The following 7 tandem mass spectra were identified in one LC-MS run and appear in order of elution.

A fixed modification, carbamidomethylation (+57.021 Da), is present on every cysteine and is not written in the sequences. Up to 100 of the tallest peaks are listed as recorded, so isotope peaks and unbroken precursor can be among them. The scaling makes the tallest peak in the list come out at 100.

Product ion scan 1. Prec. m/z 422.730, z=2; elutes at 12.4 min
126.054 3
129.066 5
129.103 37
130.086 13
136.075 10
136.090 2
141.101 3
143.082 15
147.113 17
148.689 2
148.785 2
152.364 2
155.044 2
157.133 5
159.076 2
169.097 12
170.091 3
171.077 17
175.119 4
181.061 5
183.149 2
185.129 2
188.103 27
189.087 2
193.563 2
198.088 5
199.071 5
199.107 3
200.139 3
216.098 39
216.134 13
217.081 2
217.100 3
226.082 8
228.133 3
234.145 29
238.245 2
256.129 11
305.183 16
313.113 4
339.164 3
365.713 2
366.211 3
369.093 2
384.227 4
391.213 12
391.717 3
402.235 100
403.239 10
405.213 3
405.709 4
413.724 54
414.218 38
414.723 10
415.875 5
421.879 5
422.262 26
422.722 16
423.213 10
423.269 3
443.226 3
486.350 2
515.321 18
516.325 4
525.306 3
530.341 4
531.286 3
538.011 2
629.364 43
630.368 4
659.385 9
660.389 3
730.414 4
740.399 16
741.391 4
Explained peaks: y4 (402.235) | precursor-H2O++ (413.724) | y6 (629.364) | b2 (216.098) | precursor-NH3++ (414.218) | y1-H2O (129.103) | y2 (234.145) | a2 (188.103) | y5 (515.321) | y1 (147.113) | y3 (305.183) | y2-H2O (216.134) | y1-NH3 (130.086) | internal PA (169.097) | internal PAS (256.129) | precursor-NH3++ isotope (414.723) | y4 isotope (403.239) | b2-NH3 (199.071) | b2-H2O (198.088) | y4-H2O (384.227) | y5 isotope (516.325) | y7 (730.414) | b3-NH3 (313.113) | y6 isotope (630.368) | b4 (443.226) | internal PA-CO (141.101) | internal NI (228.133) | internal NI-CO (200.139) | b2 isotope (217.100) | internal AS (159.076) | y7++ (365.713)
Matches:
1. NTNIPASK, probability 0.99
Source protein: Heat shock 70 kDa protein, mitochondrial (mhsp70, Q8I0H7)

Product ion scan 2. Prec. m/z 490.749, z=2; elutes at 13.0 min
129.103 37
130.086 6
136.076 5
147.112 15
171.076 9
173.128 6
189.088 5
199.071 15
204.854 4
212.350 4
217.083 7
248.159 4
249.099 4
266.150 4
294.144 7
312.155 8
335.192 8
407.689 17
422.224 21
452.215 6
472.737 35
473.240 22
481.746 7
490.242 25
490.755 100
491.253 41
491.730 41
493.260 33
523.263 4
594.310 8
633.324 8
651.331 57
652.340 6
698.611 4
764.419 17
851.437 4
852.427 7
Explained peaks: y7 (651.331) | y1-H2O (129.103) | y5 (493.260) | y4 (422.224) | y8 (764.419) | y1 (147.112) | b2-H2O (199.071) | y6 (594.310) | b3-H2O (312.155) | y3 (335.192) | y7-H2O (633.324) | b2 (217.083) | precursor-H2O++ (481.746) | y7 isotope (652.340) | y1-NH3 (130.086) | a2 (189.088) | y2 (248.159) | y9 (851.437)
Matches:
1. ESLGTASSTK, probability 0.99
Source protein: H/ACA ribonucleoprotein complex subunit 2 (nola2, Q54H53)

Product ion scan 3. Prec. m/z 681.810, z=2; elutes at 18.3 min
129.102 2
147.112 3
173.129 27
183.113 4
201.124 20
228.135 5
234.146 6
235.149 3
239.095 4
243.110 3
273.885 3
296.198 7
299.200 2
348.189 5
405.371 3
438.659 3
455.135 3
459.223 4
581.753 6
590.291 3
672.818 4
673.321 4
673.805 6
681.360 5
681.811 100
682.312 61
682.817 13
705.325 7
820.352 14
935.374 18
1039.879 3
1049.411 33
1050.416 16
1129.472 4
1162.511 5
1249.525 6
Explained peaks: precursor++ (681.811) | precursor++ isotope (682.312) | y9 (1049.411) | a2 (173.129) | b2 (201.124) | y8 (935.374) | y9 isotope (1050.416) | y7 (820.352) | precursor++ 2nd isotope (682.817) | b3-H2O (296.198) | y6 (705.325) | y10++ (581.753) | y2 (234.146) | y11 (1249.525) | y3 (348.189) | y10 (1162.511) | internal IN (228.135) | b2-H2O (183.113) | precursor-H2O++ (672.818) | y4-NH3 (459.223) | b10 (1129.472) | precursor-H2O++ isotope (673.321) | internal NQ (243.110) | y5 (590.291) | y1 (147.112) | y1-H2O (129.102)
Matches:
1. ISINDDDNQNSK, probability 0.99
Source protein: RCR-type E3 ubiquitin transferase (DDB_G0284853, Q54P29)

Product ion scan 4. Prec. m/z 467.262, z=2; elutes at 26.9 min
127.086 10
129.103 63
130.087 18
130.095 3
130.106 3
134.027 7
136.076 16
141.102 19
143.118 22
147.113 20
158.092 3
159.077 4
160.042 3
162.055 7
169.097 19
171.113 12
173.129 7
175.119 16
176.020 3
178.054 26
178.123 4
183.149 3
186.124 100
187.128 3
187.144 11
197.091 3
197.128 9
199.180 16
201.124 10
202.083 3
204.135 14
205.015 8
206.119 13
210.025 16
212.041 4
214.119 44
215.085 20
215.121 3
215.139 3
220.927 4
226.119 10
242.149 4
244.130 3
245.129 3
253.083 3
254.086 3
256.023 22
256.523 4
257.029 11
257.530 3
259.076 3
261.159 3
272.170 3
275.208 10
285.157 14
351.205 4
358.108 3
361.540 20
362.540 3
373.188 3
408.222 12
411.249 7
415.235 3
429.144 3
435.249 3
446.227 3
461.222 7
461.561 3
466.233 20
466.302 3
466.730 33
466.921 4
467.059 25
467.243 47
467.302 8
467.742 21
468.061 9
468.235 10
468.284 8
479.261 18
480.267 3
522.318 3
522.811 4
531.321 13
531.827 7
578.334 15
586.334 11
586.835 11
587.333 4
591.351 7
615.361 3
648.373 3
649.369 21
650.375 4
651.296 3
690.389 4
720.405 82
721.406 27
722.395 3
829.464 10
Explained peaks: a2 (186.124) | y8 (720.405) | y1-H2O (129.103) | b2 (214.119) | y8 isotope (721.406) | y7 (649.369) | y1 (147.113) | y1-NH3 (130.087) | y5 (479.261) | y6 (578.334) | b3 (285.157) | y2 (204.135) | y4 (408.222) | y3 (351.205) | internal VAA (242.149) | y7 isotope (650.375) | y1-H2O isotope (130.106) | b2-NH3 (197.091) | a2 isotope (187.128) | b2 isotope (215.121) | y5 isotope (480.267)
Matches:
1. NVAAVAGFGK, probability 0.99
Source protein: Small ribosomal subunit protein eS30 (rps30-1, Q556Y1)

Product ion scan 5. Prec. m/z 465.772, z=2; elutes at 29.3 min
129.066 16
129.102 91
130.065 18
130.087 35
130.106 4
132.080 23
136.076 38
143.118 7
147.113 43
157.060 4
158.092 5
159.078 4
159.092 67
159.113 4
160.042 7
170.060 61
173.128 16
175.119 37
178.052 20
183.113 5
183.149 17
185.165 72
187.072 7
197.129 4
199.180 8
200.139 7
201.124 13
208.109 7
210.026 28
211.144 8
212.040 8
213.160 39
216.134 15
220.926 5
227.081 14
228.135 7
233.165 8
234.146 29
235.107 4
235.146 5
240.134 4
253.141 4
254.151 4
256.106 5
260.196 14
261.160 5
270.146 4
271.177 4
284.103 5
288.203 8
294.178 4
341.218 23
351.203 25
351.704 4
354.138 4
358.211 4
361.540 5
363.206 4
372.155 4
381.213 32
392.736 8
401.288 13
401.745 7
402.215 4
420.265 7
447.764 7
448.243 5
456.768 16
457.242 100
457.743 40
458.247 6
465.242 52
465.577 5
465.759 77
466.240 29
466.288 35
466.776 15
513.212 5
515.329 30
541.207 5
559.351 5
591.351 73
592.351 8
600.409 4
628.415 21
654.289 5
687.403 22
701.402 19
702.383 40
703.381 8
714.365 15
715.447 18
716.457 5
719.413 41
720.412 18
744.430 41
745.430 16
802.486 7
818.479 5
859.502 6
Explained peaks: y1 (175.119) | y4 (515.329) | y5 (628.415) | y6 (715.447) | b2 (129.066) | precursor-H2O++ (456.768) | y3 (401.288) | y7-H2O++ (392.736) | y2 (288.203) | y7 (802.486) | y7++ (401.745) | y8 (859.502) | y1-NH3 (158.092) | y6 isotope (716.457) | y2-NH3 (271.177)
Matches:
1. AGSSLNLLR, probability 0.90
Source protein: Delta-1-pyrroline-5-carboxylate dehydrogenase, mitochondrial (DDB_G0283293, Q54RA2)
Apparently also in the isolation window: IVQPIFSK (2+), giving y1 (147.113) | b2 (213.160) | y2 (234.146) | b3 (341.218) | y3 (381.213) | y5 (591.351) | y6 (719.413) | y7 (818.479)

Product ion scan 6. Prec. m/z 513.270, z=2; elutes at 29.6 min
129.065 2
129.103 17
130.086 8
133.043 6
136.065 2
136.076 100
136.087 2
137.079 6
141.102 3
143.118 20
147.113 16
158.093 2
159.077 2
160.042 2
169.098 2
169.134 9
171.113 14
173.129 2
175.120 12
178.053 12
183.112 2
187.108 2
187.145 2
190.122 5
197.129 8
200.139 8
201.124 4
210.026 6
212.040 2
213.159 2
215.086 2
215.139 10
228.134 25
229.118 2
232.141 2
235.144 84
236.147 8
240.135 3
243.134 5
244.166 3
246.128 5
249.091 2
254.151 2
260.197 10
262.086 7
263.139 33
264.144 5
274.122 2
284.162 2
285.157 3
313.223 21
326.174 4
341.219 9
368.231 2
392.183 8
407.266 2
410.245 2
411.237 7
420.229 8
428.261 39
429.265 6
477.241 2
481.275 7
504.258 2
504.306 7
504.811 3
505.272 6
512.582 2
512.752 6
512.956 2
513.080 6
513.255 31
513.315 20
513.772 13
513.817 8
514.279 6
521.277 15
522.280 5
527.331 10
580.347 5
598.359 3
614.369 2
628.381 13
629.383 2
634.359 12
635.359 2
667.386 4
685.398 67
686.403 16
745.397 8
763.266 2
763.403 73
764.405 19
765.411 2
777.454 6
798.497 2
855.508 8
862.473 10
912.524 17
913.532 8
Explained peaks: Imm-Y (136.076) | a2 (235.144) | y6 (763.403) | b2 (263.139) | y6 isotope (764.405) | y1-H2O (129.103) | y1 (147.113) | y4 (521.277) | y5 (634.359) | y7 (862.473) | y2 (260.197) | internal IT (215.139) | internal IT-H2O (197.129) | y3 (420.229) | y6-H2O (745.397) | a2 isotope (236.147) | y1-NH3 (130.086) | b3 (392.183) | internal TC (262.086) | Imm-C(cam) (133.043) | Imm-Y isotope (137.079) | b4 (505.272) | y4 isotope (522.280) | b2 isotope (264.144) | internal CL-CO (246.128) | internal EI (243.134) | internal VE-CO (201.124) | y5 isotope (635.359) | y6 2nd isotope (765.411) | internal VE (229.118) | internal IT-CO (187.145) | internal CL (274.122)
Matches:
1. YVEITCLK, probability 0.99
Source protein: Calcium-transporting ATPase (DDB_G0284605, Q54PE8)

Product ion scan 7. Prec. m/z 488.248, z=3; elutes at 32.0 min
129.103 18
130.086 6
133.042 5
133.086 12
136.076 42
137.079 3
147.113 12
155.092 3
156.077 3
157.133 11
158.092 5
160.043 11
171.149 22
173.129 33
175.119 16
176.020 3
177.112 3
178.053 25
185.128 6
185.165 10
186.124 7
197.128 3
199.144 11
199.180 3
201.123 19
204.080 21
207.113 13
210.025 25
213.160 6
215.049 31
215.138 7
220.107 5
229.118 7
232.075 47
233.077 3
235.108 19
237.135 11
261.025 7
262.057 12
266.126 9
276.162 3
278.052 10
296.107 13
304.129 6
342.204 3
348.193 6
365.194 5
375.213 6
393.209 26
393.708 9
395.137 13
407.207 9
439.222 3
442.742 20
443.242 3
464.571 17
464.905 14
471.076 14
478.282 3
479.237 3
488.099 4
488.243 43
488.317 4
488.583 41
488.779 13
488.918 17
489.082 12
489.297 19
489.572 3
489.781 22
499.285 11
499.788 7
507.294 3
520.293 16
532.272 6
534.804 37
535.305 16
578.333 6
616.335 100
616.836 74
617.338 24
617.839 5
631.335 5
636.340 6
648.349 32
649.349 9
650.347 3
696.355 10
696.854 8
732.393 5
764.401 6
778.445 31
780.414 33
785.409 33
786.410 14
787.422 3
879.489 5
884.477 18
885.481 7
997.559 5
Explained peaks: y10++ (616.335) | y10++ isotope (616.836) | b2 (232.075) | Imm-Y (136.076) | y9++ (534.804) | y6 (785.409) | y5 (648.349) | y6++ (393.209) | y10++ 2nd isotope (617.338) | a2 (204.080) | y7++ (442.742) | internal YA (235.108) | y7 (884.477) | y11+++ (464.571) | y9++ isotope (535.305) | y4 (520.293) | y1 (175.119) | y11+++ isotope (464.905) | y6 isotope (786.410) | b3 (395.137) | internal YA-CO (207.113) | y8++ (499.285) | internal VH (237.135) | internal AI-CO (157.133) | internal IV-CO (185.165) | y11++ (696.355) | y5 isotope (649.349) | internal HQ (266.126) | y3 (407.207) | y6++ isotope (393.708) | y11++ isotope (696.854) | y8++ isotope (499.788) | y7 isotope (885.481) | internal AI (185.128) | internal YAI (348.193) | internal IV (213.160) | Imm-C(cam) (133.042) | internal VHQ (365.194) | y8 (997.559) | y10++ 3rd isotope (617.839) | y1-NH3 (158.092) | y7++ isotope (443.242) | y5 2nd isotope (650.347) | b2 isotope (233.077) | Imm-Y isotope (137.079)
Matches:
1. ACYAIVHQIMTR, probability 0.99
Source protein: Small ribosomal subunit protein uS3 (rps3, P90526)

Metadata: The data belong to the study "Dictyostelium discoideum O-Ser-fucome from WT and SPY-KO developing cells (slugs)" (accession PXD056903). Sampled organism(s): Dictyostelium discoideum. O-fucosylated proteins of Dictyostelium discoideum slugs were captured by immunoprecipitation with anti-O-Ser-fucose antibodies. Wild-type AX3 was compared with a spy knockout lacking the O-fucosyltransferase, using three biological replicates with three technical replicates each. Conditions of this sample: strain: AX3; genotype: wild type; treatment: immunoprecipitation with anti-O-Ser-fucose antibody; extract: anti-FOS immunoprecipitate. Digestion protease: trypsin. Fragmentation by HCD; spectra measured on Q Exactive Plus.